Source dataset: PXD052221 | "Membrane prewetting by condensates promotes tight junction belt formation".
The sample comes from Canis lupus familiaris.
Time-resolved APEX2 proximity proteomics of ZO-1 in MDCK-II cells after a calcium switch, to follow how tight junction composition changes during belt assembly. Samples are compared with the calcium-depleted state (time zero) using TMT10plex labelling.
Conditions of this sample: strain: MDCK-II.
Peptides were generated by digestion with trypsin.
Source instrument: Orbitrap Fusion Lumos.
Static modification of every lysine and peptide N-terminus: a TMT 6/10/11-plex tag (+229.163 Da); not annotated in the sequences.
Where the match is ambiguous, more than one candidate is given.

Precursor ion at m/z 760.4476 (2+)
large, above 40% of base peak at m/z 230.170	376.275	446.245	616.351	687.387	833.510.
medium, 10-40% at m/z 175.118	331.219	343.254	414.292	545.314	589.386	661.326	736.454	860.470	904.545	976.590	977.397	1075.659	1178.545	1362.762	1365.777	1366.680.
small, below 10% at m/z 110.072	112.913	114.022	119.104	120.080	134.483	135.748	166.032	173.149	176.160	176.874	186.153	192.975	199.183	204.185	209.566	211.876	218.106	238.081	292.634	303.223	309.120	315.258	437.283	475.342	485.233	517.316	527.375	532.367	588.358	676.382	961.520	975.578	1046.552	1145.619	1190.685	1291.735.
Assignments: 376.28 y1 +K, 475.34 y2 +V, 532.37 y3 +G, 589.39 y4 +G, 736.45 y5 +F, 833.51 y6 +P, 904.55 y7 +A, 975.58 y8 +A, 331.22 b1 +T, 446.25 b2 +D, 545.31 b3 +V, 616.35 b4 +A, 687.39 b5 +A, 303.22 a1, 517.32 a3, 588.36 a4, 120.08 imm. F, 230.17 tag ion
Best candidate: TDVAAPFGGVK (very strong, 99%)
Mods: only the fixed ones
Elemental formula: C64[13C]8H116N14[15N]2O19
Monoisotopic mass: 1518.8812 Da
Precursor mass error: -0.3 ppm
Backbone bonds with an ion: 10 of 10